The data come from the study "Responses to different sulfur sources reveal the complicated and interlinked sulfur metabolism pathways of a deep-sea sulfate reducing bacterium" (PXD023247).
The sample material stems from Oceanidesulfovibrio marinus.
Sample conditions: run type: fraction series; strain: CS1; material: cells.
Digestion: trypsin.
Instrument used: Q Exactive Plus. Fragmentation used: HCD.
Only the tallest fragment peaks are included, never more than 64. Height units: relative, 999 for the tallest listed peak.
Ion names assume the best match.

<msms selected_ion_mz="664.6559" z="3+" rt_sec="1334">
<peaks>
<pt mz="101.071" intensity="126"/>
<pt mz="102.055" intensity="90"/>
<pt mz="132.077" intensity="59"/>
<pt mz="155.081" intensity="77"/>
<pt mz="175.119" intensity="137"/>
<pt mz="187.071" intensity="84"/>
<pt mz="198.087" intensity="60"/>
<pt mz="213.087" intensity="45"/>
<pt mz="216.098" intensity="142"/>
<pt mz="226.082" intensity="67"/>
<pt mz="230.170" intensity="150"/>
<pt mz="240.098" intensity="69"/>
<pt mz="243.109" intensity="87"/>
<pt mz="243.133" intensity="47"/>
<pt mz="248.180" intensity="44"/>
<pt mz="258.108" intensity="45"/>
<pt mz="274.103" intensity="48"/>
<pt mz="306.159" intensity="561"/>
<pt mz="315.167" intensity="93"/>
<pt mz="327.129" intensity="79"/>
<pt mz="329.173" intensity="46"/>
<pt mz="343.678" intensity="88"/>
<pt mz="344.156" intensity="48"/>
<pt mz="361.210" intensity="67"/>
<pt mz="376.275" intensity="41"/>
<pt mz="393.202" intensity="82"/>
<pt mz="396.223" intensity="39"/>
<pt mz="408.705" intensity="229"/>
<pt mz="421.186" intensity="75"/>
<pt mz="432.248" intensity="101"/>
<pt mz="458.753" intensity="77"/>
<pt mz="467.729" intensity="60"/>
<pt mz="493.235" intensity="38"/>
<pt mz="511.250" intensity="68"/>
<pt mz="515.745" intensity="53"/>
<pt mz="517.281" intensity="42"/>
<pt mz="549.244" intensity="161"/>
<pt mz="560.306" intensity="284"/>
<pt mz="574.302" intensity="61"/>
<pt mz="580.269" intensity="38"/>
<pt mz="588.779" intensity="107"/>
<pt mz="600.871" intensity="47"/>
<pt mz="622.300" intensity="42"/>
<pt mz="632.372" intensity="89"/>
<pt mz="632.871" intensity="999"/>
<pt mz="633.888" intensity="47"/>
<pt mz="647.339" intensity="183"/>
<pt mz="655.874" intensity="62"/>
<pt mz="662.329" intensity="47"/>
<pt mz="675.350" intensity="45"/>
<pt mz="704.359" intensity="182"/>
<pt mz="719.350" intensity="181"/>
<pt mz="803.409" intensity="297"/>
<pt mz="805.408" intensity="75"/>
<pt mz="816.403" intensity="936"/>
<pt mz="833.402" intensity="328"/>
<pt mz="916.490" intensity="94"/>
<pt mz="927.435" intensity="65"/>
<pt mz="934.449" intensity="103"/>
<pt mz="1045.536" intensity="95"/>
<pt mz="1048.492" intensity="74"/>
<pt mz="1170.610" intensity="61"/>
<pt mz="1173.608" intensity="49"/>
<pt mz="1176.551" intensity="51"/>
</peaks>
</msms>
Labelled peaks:
ion	m/z
y1 +R	175.119
y2 +M	306.159
y3 +D	421.186
y4 +Q	549.244
y5 +I	662.329
y6 +G	719.350
y7 +P	816.403
y7++	408.705
b1 +[TMT6plex]-M	361.210
b2 +A	432.248
b3 +Q	560.306
b4 +S	647.339
b5 +G	704.359
b6 +E	833.402
b7 +T	934.449
b8 +N	1048.492
b9 +Q	1176.551
y8-NH3	927.435
a6	805.408
int. PG	155.081
int. GE	187.071
int. QS-H2O	198.087
int. QS	216.098
int. NQ	243.109
int. SGE	274.103
int. TNQ	344.156
int. QPGI	396.223
int. PGIQD	511.250
imm Q	101.071
imm E	102.055
whole tag	230.170
Match: [TMT6plex]-MAQSGETNQPGIQDMR (confidence 0.99)
Theoretical neutral mass: 1990.9403 Da | Precursor error: +2.8 ppm | Intensity explained: 60% | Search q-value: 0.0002 | Measured neutral mass: 1990.946 Da | Residues whose order the peaks leave open: none